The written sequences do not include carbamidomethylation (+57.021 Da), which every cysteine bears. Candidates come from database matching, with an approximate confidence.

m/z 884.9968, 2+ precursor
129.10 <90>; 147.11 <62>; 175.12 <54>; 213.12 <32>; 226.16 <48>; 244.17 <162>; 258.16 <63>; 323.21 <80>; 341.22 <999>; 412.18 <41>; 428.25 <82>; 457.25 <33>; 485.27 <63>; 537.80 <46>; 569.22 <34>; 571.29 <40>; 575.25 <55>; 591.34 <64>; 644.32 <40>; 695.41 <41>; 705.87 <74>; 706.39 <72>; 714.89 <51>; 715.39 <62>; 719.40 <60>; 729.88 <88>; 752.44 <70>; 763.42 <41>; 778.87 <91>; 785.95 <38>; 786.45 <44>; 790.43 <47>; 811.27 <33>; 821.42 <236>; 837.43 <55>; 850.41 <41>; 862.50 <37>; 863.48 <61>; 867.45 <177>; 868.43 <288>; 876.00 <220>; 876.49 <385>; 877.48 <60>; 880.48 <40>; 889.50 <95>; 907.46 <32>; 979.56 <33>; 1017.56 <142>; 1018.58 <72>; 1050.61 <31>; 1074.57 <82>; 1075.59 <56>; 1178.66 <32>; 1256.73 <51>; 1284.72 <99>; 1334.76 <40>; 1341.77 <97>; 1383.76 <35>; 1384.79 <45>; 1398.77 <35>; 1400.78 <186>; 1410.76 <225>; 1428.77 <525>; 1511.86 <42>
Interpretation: RTPHVQAVQGPLGSPPK
Assignment confidence: almost certain, 99%
Molecular formula: C78H129N25O22 | Mass error: +2.6 ppm | Matched intensity: 70% | Bonds covered: 12 of 16 | From protein: Plectin (PLEC, Q15149) | Precursor neutral mass: 1767.979 Da | Residues whose order the peaks leave open: R1-T2, P3-V5, P11-L12
Ion assignments: y1-H2O = 129.10, y1 = 147.11, y2-H2O = 226.16, y2 = 244.17, b2 = 258.16, y3-H2O = 323.21, y3 = 341.22, y4 = 428.25, y5 = 485.27, b10^2 = 537.80, b5 = 591.34, y7 = 695.41, b14-NH3^2 = 706.39, b14^2 = 714.89, b14^2 13C = 715.39, b6 = 719.40, y8 = 752.44, b15^2 = 763.42, b7 = 790.43, parent-H2O^2 = 876.00, parent-NH3^2 = 876.49, y9 = 880.48, b8 = 889.50, y10 = 979.56, b9 = 1017.56, y11 = 1050.61, b10 = 1074.57, y12 = 1178.66, a12 = 1256.73, b12 = 1284.72, b13 = 1341.77, a14 = 1400.78, b14-H2O = 1410.76, b14 = 1428.77, y15 = 1511.86

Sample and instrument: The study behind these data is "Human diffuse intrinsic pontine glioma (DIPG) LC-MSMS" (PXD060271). The sample analysed here came from Homo sapiens. Sample conditions: material: cells; extract: anti-Flag immunoprecipitation. The protein sample was treated with trypsin for digestion. Mass spectrometer Q Exactive HF, fragmentation HCD.